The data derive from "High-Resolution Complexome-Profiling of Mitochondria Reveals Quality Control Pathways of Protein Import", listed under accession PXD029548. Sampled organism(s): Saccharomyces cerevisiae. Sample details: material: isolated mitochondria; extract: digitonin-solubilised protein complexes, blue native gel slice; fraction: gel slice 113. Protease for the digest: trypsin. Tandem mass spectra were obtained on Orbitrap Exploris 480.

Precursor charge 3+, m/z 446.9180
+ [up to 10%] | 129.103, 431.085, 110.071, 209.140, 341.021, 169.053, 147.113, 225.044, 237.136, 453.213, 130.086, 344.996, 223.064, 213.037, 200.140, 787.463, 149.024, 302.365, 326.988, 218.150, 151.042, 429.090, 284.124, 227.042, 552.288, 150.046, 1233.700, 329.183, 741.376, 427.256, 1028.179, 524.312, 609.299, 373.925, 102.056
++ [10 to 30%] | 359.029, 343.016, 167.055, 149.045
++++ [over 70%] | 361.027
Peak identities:
mz,ion
147.113,y1 +K
787.463,y7
237.136,b2 +HV
453.213,b4 +SE
552.288,b5 +V
609.299,b6 +G
129.103,y1-H2O
130.086,y1-NH3
209.140,a2
102.056,imm E
110.071,imm H
Match: HVSEVGDKLNLK
Assignment confidence: 0.90
Modifications: none | Formula: C58H99N17O19 | Monoisotopic mass: 1337.7303 Da | Share of listed intensity explained: 16% | Bond coverage: 5 of 11 | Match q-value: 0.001 | Organism: Saccharomyces cerevisiae